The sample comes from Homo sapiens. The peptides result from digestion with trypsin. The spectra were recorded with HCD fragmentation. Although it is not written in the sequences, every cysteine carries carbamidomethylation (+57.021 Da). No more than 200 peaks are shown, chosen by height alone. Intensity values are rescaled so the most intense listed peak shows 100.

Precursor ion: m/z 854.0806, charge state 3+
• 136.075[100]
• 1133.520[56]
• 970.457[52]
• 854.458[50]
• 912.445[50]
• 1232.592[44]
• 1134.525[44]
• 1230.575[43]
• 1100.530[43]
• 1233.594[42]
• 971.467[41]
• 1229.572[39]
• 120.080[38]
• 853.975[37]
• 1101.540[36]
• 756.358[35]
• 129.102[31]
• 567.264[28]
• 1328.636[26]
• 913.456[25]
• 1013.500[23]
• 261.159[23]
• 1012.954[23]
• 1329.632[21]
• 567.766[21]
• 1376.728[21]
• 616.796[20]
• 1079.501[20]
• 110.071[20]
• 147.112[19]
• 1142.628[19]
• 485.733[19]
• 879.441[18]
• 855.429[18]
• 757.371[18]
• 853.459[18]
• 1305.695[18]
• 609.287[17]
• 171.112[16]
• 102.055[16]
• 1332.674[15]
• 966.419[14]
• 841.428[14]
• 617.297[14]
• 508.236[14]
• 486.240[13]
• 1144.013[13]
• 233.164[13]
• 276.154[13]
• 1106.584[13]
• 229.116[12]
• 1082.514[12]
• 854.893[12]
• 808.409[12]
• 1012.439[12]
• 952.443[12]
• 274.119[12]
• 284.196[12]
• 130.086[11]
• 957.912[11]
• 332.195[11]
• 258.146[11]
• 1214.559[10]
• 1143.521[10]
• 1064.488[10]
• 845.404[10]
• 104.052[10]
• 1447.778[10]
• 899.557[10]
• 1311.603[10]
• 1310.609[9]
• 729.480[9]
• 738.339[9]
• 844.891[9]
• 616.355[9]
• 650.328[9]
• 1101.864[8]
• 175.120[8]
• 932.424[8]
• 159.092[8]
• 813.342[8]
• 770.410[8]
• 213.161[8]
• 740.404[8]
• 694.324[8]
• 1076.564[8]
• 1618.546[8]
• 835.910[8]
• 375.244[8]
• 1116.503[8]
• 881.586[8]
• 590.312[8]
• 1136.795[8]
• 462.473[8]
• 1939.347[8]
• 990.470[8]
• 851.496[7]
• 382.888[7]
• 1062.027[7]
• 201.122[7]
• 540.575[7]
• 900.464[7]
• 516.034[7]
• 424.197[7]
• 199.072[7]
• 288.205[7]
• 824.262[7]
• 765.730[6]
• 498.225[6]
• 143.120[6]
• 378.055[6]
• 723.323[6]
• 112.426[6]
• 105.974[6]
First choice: [+42.0106]-IKWGDAGAEYVVESTGVFTTMEK, 99%
Monoisotopic mass: 2559.2203 Da; Protein's organism: Homo sapiens
Identified fragments: {"147.11": "y1 +K", "276.15": "y2 +E", "508.24": "y4 +TM", "609.29": "y5 +T", "756.36": "y6 +F", "912.45": "y8 +GV", "1013.50": "y9 +T", "1100.53": "y10 +S", "1229.57": "y11 +E", "1328.64": "y12 +V", "284.20": "b2 +[+42.0106]-IK", "841.43": "b8", "970.46": "b9 +E", "485.73": "b9++", "1133.52": "b10 +Y", "567.26": "b10++", "1232.59": "b11 +V", "616.80": "b11++", "129.10": "y1-H2O", "130.09": "y1-NH3", "258.15": "y2-H2O", "738.34": "y6-H2O", "1082.51": "y10-H2O", "1310.61": "y12-H2O", "1311.60": "y12-NH3", "952.44": "b9-H2O", "1116.50": "b10-NH3", "1214.56": "b11-H2O", "844.89": "b16-NH3++", "201.12": "internal VE-CO", "229.12": "internal VE", "102.06": "immonium E", "104.05": "immonium M", "120.08": "immonium F", "136.08": "immonium Y", "159.09": "immonium W", "486.24": "b9++ isotope", "567.77": "b10++ isotope", "617.30": "b11++ isotope", "913.46": "y8 isotope", "971.47": "b9 isotope", "1101.54": "y10 isotope", "1134.53": "b10 isotope", "1230.58": "y11 isotope", "1233.59": "b11 isotope", "1329.63": "y12 isotope"}
Probable second peptide in the scan: LFAAYNEGIINLLEK, 2+, precursor 854.47. Ions: b2 261.16, b3 332.20, y8 899.56, y11 1305.70, y13 1447.78